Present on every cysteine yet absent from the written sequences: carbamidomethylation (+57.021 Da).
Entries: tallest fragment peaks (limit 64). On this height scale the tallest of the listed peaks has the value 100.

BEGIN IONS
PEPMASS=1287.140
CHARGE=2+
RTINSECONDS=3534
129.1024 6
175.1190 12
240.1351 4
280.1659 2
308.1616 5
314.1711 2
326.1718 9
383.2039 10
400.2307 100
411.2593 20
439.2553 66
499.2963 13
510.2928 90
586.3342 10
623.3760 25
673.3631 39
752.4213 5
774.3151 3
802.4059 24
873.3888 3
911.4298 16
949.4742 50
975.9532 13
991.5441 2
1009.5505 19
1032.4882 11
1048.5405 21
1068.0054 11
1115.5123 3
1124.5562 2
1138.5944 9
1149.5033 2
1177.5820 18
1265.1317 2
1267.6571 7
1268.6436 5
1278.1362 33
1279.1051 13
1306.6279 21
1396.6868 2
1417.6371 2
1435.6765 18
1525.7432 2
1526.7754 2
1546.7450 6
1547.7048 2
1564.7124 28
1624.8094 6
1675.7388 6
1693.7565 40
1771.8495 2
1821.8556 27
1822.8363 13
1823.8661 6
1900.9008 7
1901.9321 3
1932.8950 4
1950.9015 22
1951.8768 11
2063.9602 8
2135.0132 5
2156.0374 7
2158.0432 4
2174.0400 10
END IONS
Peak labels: 175.12 is y_1 +R, 400.23 is y_3 +PQ, 499.30 is y_4 +V, 586.33 is y_5 +S, 673.36 is y_6 +S, 802.41 is y_7 +E, 949.47 is y_8 +F, 1048.54 is y_9 +V, 1177.58 is y_10 +E, 1306.63 is y_11 +E, 1435.68 is y_12 +E, 1564.71 is y_13 +E, 1693.76 is y_14 +E, 1821.86 is y_15 +K, 911.43 is y_15 2+, 1950.90 is y_16 +E, 975.95 is y_16 2+, 2063.96 is y_17 +L, 1032.49 is y_17 2+, 2135.01 is y_18 +A, 1068.01 is y_18 2+, 1124.56 is y_19 2+ +L, 326.17 is b_3 +(pyro)-QTL, 439.26 is b_4 +L, 510.29 is b_5 +A, 623.38 is b_6 +L, 752.42 is b_7 +E, 1009.55 is b_9 +KE, 1138.59 is b_10 +E, 1267.66 is b_11 +E, 1396.69 is b_12 +E, 1525.74 is b_13 +E, 1624.81 is b_14 +V, 1771.85 is b_15 +F, 1900.90 is b_16 +E, 2174.04 is b_19 +SSV, 383.20 is y_3-NH3, 1547.70 is y_13-NH3, 1675.74 is y_14-H2O, 1932.90 is y_16-H2O, 308.16 is b_3-H2O, 991.54 is b_9-H2O, 2156.04 is b_19-H2O, 411.26 is a_4, 1278.14 is precursor-H2O 2+, 314.17 is internal ALE
Leading candidate: (pyro)-QTLLALEKEEEEEVFESSVPQR (near certain)
PTMs: cyclisation to pyroglutamate on the N-terminus
Molecular formula: C112H177N27O42
Calculated mass: 2572.2544 Da
From protein: Mitotic checkpoint serine/threonine-protein kinase BUB1 beta (BUB1B, O60566)
Location: 203-224
Species: Homo sapiens
Order taken from the database: Q1-L3, P20-Q21

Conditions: The sample was taken from Homo sapiens. The digestion used trypsin. Fragment ions were generated by HCD.